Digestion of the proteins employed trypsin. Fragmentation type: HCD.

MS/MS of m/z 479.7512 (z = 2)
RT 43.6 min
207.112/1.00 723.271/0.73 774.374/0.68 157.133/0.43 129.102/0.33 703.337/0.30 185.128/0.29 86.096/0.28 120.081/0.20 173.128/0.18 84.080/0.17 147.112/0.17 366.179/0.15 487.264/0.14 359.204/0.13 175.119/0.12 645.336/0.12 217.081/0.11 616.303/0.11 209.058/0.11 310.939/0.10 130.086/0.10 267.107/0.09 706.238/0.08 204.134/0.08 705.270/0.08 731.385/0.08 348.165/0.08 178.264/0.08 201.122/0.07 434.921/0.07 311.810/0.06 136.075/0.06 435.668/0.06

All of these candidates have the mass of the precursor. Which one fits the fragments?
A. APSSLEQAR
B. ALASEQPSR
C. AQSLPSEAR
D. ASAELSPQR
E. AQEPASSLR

B, i.e. ALASEQPSR.

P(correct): 99%
Peak assignments: 175.12: y_1, 359.20: y_3, 487.26: y_4, 616.30: y_5, 703.34: y_6, 774.37: y_7, 185.13: b_2, 157.13: a_2, 86.10: Imm-L/I